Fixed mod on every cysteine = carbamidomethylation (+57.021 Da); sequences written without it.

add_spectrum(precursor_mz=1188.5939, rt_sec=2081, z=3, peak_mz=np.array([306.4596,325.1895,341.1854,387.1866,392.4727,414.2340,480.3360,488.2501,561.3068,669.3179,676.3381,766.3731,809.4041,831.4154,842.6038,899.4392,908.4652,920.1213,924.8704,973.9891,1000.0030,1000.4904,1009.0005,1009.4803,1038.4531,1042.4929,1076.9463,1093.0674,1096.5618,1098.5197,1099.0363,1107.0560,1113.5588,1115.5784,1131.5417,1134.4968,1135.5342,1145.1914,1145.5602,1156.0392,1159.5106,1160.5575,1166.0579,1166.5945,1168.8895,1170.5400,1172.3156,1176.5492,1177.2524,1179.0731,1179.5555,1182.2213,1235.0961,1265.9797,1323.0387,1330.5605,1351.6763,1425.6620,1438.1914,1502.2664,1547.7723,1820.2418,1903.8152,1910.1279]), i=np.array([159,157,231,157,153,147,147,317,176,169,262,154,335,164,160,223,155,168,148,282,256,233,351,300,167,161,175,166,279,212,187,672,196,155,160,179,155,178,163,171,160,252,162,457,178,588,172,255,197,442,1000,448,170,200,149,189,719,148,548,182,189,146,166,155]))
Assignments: 488.2501 -> y4+, 1096.5618 -> y9+, 1351.6763 -> y12+ +PAS, 676.3381 -> y12++, 1547.7723 -> y14+ +PV, 831.4154 -> y15++ +N, 973.9891 -> y18++ +PTS, 1438.1914 -> y26++, 1502.2664 -> y27++ +K, 414.2340 -> b5+, 561.3068 -> b6+ +F, 809.4041 -> b15++, 908.4652 -> b17++ +PT, 1009.0005 -> b19++ +SN, 1107.0560 -> b21++ +PV, 325.1895 -> b4-H2O+, 899.4392 -> b17-H2O++, 1000.0030 -> b19-H2O++, 1000.4904 -> b19-NH3++, 1098.5197 -> b21-NH3++
Assignment: GITAAFKPTSQHYTNPTSNPVPASPINFHPESR (prob. 0.90)
PTMs: none; Chemical formula: C159H239N45O49; Calculated mass: 3562.7593 Da; Bonds covered: 10 of 32; Precursor neutral mass: 3562.760 Da; Stretches of unproven order: G1-A5, P8-N15, P16-T17, P20-V21, P22-S24, P25-H29, P30-R33

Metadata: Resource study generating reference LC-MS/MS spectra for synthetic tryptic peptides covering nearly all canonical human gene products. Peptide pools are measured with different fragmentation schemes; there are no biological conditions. Experimental condition: run type: standard. Peptide fragmentation: HCD. The sample consists of synthetic peptides.